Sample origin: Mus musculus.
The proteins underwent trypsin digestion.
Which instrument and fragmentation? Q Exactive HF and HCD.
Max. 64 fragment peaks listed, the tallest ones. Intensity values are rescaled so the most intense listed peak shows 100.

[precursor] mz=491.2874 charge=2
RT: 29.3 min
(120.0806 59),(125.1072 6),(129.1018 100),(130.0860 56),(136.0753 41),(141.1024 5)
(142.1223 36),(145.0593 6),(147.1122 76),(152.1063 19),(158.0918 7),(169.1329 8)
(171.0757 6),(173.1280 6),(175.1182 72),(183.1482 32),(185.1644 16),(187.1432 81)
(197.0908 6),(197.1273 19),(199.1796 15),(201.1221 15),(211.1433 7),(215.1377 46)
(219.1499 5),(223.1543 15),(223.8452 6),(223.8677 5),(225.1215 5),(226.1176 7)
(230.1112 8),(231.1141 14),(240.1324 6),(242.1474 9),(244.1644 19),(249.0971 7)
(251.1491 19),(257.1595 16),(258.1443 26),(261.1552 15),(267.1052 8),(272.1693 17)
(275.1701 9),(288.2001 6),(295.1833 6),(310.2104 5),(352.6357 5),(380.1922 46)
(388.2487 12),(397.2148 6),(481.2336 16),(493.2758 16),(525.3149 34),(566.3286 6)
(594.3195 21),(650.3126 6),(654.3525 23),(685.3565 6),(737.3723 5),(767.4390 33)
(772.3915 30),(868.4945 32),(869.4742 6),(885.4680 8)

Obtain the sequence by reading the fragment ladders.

Precursor at m/z 491.2874 and 2+, hence neutral mass 980.560 Da.

y ions, from the C-terminus, starting at water plus a proton (19.018):
y1 147.1122: +128.0944 = K
y2 275.1701: +128.0579 = Q
y3 388.2487: +113.0786 = L/I
y4 525.3149: +137.0662 = H
y5 654.3525: +129.0376 = E
y6 767.4390: +113.0865 = L/I
y7 868.4945: +101.0555 = T
What is left from the last y ion to MH+: 113.07 = L/I

b fragments, read from the N-terminus, starting with one proton (1.007):
b2 215.1377: +214.1304 = possibly L/I + T (order not shown)
b ion 594.3195: +379.1818 = an unresolved gap
Delta mass, final b ion to full peptide (MH+ minus water): 369.24 = an unresolved gap

So the match is LTLEHIQK, and its mass works out to 980.565 Da. Telling L from I takes more than these masses.

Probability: 0.99
Peak labels: 129.1018 y_1-H2O, 130.0860 y_1-NH3, 147.1122 y_1, 187.1432 a_2, 197.1273 b_2-H2O, 215.1377 b_2, 257.1595 y_2-H2O, 258.1443 y_2-NH3, 275.1701 y_2, 310.2104 b_3-H2O, 380.1922 int(LEH), 388.2487 y_3, 493.2758 int(LEHI), 525.3149 y_4, 566.3286 a_5, 594.3195 b_5, 654.3525 y_5, 767.4390 y_6, 868.4945 y_7